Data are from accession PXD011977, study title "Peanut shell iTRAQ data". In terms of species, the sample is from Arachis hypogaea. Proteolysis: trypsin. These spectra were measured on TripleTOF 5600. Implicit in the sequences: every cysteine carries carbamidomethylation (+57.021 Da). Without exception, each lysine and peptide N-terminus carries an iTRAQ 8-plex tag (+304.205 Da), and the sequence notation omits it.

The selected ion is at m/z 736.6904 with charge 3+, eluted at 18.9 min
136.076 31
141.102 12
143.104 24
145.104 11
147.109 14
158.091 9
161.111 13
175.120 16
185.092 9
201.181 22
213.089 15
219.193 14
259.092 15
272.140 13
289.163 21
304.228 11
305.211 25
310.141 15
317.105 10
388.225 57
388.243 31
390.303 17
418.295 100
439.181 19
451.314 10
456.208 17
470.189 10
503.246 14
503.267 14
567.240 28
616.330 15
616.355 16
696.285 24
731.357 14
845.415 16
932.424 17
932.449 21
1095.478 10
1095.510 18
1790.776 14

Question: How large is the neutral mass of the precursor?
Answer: Subtract 1.00728 from the m/z and multiply the result by 3: 2207.049 Da.

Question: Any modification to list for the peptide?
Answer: No, nothing to report.

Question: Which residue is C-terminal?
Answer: Residue: arginine (R).

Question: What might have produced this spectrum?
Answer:
  LPPDEQEYSNDIDVGGR | 0.99

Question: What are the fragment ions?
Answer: 136.076 -> imm. Y; 158.091 -> y1-NH3; 175.120 -> y1; 185.092 -> int(PD-CO); 213.089 -> int(PD); 272.140 -> y3-NH3; 289.163 -> y3; 305.211 -> intact tag; 310.141 -> int(PPD); 388.225 -> y4; 390.303 -> a1; 418.295 -> b1; 439.181 -> int(PPDE); 470.189 -> int(PDEQ); 503.267 -> y5; 567.240 -> int(PPDEQ); 616.330 -> y6; 696.285 -> int(PPDEQE); 731.357 -> y7; 845.415 -> y8; 932.449 -> y9; 1095.510 -> y10; 1790.776 -> y16

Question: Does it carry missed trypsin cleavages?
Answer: Zero missed sites.